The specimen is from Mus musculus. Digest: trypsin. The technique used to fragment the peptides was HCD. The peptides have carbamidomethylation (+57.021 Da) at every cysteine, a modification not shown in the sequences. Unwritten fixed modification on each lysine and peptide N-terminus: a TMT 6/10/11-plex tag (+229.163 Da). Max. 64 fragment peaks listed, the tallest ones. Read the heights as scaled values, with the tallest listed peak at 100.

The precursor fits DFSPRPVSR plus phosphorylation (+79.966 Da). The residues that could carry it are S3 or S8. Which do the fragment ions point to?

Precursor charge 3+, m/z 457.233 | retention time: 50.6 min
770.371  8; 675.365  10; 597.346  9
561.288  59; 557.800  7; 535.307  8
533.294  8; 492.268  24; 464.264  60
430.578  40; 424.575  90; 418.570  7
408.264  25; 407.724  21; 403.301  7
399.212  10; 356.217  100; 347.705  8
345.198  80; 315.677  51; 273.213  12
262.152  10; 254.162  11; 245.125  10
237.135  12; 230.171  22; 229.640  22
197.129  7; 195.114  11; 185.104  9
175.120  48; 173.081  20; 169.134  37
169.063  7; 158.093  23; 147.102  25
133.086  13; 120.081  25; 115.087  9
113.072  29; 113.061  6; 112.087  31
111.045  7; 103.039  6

site: S3 | peptide: DFS[Phospho]PRPVSR. Checked against y4++ at 229.640, y2 at 262.152 and y6++ at 356.217: S3 fits, no fit for S8.

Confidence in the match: firm, 99%
Marked peaks:
immonium R-NH3	112.09
immonium F	120.08
y1-NH3	158.09
internal PV-CO	169.13
y1	175.12
internal PV	197.13
y4++	229.64
intact tag	230.17
y2-NH3	245.13
internal PR	254.16
y2	262.15
b1	345.20
y6-NH3++	347.71
y6++	356.22
b5-H3PO4++	407.72
precursor-H3PO4+++	424.58
b2	492.27
b3-H3PO4	561.29
y5-NH3	597.35